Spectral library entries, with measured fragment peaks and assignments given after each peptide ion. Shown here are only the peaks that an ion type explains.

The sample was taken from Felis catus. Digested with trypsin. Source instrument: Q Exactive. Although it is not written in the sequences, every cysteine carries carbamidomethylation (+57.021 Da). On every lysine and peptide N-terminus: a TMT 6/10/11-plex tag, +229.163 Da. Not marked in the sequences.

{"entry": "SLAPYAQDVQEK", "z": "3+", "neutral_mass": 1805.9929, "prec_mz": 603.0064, "msms": {"101.072": [11, "Q immonium"],"136.076": [8, "Y immonium"],"200.103": [9, "internal AQ"],"230.171": [40, "intact tag"],"233.129": [11, "internal PY-CO"],"244.093": [12, "internal QD"],"258.109": [11, "internal QE"],"261.124": [7, "internal PY"],"308.187": [9, "y3-H2O^2+"],"315.130": [12, "internal AQD"],"317.203": [12, "b1"],"376.276": [45, "y1"],"402.292": [8, "a2"],"430.287": [30, "b2"],"473.330": [15, "a3"],"487.309": [6, "y2-H2O"],"501.324": [100, "b3"],"505.319": [35, "y2"],"575.246": [6, "internal PYAQD"],"598.380": [6, "b4"],"616.351": [17, "y3-NH3"],"633.378": [40, "y3"],"732.447": [13, "y4"],"733.447": [16, "a5"],"761.441": [42, "b5"],"804.479": [5, "a6"],"832.479": [17, "b6"],"847.471": [10, "y5"],"1075.565": [11, "b8"]}}
Confidence: 0.99

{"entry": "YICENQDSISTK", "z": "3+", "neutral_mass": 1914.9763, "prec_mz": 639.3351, "msms": {"101.072": [7, "Q immonium"],"102.056": [11, "E immonium"],"133.044": [16, "C(cam) immonium"],"226.083": [13, "internal EN-H2O"],"230.171": [33, "intact tag"],"243.109": [5, "internal NQ"],"244.093": [7, "internal EN"],"290.081": [4, "internal CE"],"365.239": [9, "a1"],"376.276": [35, "y1"],"393.234": [39, "b1"],"477.324": [33, "y2"],"506.319": [58, "b2"],"546.346": [4, "y3-H2O"],"564.356": [100, "y3"],"666.349": [33, "b3"],"677.442": [14, "y4"],"764.473": [15, "y5"],"767.396": [12, "a4"],"795.394": [31, "b4"],"879.501": [10, "y6"],"909.438": [16, "b5"],"1221.547": [8, "b8-H2O"],"1222.535": [6, "b8-NH3"]}}
Confidence: 0.99